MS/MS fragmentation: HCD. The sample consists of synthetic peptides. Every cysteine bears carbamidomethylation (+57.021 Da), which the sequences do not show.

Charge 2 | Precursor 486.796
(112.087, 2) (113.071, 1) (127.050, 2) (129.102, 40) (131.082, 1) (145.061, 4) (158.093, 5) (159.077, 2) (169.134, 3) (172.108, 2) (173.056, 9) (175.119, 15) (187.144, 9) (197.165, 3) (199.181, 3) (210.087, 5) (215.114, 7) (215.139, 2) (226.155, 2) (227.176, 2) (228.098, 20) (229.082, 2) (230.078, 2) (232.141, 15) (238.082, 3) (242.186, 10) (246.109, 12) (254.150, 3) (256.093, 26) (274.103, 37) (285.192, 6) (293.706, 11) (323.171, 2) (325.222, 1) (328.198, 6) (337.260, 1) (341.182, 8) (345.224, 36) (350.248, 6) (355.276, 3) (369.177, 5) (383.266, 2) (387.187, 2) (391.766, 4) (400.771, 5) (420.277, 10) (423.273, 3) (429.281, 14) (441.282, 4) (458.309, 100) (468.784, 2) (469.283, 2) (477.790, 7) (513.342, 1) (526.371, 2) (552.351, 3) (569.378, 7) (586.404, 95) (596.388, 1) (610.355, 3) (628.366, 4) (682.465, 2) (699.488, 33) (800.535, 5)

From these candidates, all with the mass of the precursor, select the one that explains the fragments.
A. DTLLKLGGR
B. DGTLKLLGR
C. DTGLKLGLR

B; DGTLKLLGR. b and y ion matches: 3 for A, 15 for B and 11 for C.

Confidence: 0.99
Matched peaks:
m/z 112.087: R-NH3 immonium
m/z 131.082: int. GT-CO
m/z 145.061: a_2
m/z 158.093: y_1-NH3
m/z 159.077: int. GT
m/z 173.056: b_2
m/z 175.119: y_1
m/z 187.144: int. TL-CO
m/z 199.181: int. LL-CO
m/z 215.114: y_2-NH3
m/z 215.139: int. TL
m/z 227.176: int. LL
m/z 232.141: y_2
m/z 242.186: int. LK
m/z 246.109: a_3
m/z 256.093: b_3-H2O
m/z 274.103: b_3
m/z 285.192: y_5-NH3++
m/z 293.706: y_5++
m/z 328.198: y_3-NH3
m/z 345.224: y_3
m/z 350.248: y_6++
m/z 369.177: b_4-H2O
m/z 387.187: b_4
m/z 391.766: y_7-H2O++
m/z 400.771: y_7++
m/z 420.277: y_8-H2O++
m/z 429.281: y_8++
m/z 441.282: y_4-NH3
m/z 458.309: y_4
m/z 477.790: precursor-H2O++
m/z 569.378: y_5-NH3
m/z 586.404: y_5
m/z 610.355: b_6-H2O
m/z 628.366: b_6
m/z 682.465: y_6-NH3
m/z 699.488: y_6
m/z 800.535: y_7